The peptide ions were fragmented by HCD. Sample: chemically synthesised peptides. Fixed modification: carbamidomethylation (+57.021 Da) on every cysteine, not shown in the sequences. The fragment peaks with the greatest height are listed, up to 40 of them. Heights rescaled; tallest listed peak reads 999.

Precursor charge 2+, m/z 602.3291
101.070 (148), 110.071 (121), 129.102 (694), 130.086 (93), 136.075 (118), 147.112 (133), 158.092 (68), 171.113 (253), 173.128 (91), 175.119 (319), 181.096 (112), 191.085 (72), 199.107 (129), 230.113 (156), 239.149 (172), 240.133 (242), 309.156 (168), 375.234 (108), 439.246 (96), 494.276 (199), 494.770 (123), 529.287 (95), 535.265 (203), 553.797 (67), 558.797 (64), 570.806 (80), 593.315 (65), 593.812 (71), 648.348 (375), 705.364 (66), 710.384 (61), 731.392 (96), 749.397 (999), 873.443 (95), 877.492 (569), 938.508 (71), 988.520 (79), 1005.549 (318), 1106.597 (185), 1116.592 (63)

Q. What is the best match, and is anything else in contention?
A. PTQKTLCSLR
Estimated probability: 0.99

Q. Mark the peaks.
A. 101.070 (immonium Q), 158.092 (y1-NH3), 171.113 (a2), 175.119 (y1), 181.096 (b2-H2O), 199.107 (b2), 230.113 (int. TQ), 309.156 (b3-H2O), 375.234 (y3), 439.246 (y7++), 494.276 (y8-H2O++), 494.770 (y8-NH3++), 535.265 (y4), 553.797 (y9++), 593.812 (precursor-NH3++), 648.348 (y5), 731.392 (y6-H2O), 749.397 (y6), 877.492 (y7), 988.520 (y8-NH3), 1005.549 (y8), 1106.597 (y9)

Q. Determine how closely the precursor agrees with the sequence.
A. The error is -0.4 ppm, given a calculated m/z of 602.3293.

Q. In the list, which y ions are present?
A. y1, y3, y4, y5, y6, y7, y8 and y9.

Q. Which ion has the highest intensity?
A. The ion y6 gives the peak at m/z 749.397; it corresponds to the last 6 residues (TLCSLR), charge 1+.

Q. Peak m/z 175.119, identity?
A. You are looking at y1 at m/z 175.119, which corresponds to the last residue (R), charge 1+.